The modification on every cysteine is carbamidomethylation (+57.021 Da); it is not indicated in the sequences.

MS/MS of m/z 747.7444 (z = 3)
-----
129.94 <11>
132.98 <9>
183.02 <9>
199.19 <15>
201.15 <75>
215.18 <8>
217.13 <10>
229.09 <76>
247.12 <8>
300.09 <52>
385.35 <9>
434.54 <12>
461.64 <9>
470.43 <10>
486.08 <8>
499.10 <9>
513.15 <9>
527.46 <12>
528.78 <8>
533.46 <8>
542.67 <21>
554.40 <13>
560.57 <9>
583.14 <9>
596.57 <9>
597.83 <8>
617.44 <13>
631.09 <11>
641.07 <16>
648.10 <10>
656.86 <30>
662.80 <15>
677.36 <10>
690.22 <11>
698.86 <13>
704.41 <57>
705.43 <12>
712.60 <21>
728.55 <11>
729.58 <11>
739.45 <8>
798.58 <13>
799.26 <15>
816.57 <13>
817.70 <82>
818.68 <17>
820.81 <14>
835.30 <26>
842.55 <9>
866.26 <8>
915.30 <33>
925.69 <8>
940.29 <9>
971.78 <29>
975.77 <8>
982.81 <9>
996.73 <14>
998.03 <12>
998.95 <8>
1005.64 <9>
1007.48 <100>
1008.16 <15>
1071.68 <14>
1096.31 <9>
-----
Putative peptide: VEALCRPLGVDTLISEDLLK - 99%
Elemental formula: C98H169N25O32S
Theoretical neutral mass: 2240.2086 Da
Intensity explained: 54%
Backbone bonds with an ion: 10 of 19
Order not fixed by the main ion series: P7-G9, V10-L13, E16-K20
Peak annotations: y18++ (1007.48) | y7 (817.70) | b2 (229.09) | a2 (201.15) | y6 (704.41) | b3 (300.09) | y16++ (915.30) | y17++ (971.78) | y15++ (835.30) | y7 M+1 (818.68) | y19++ (1071.68) | b9 (996.73) | y5 (617.44) | y6 M+1 (705.43) | b6 (729.58) | b8++ or y4-H2O (470.43)

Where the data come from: Biological source: Methylorubrum extorquens PA1. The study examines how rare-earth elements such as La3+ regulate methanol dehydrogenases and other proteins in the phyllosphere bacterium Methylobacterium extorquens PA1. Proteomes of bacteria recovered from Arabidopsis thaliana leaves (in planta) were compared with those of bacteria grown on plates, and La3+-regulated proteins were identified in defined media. Sample conditions: strain: PA1; material: bacterial cells. Enzymatic digestion was performed using trypsin. MS2 spectra: HCD, acquired on Orbitrap Fusion. Fragment tolerance: 0.5 m/z.